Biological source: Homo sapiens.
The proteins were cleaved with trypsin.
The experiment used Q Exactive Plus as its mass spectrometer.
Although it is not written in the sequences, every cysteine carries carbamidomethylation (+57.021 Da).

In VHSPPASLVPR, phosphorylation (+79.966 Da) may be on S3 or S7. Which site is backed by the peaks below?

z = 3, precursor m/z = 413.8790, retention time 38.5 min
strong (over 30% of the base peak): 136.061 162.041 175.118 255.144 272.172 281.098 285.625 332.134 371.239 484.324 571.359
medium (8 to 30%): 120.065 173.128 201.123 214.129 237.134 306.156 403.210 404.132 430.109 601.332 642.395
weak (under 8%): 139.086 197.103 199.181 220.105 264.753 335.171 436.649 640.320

Site: S3. Peptide: VHS(+79.97)PPASLVPR. Localization to S3 is in line with b3 at 404.132, y5 at 571.359 and y6 at 642.395; localization to S7 is not.

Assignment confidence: very high
Fragment ions: 175.118 is y1, 272.172 is y2, 371.239 is y3, 484.324 is y4, 571.359 is y5, 642.395 is y6, 335.171 is y9+++, 237.134 is b2, 404.132 is b3, 255.144 is y2-NH3, 306.156 is b3-H3PO4, 403.210 is b4-H3PO4, 173.128 is int(SL-CO), 201.123 is int(SL)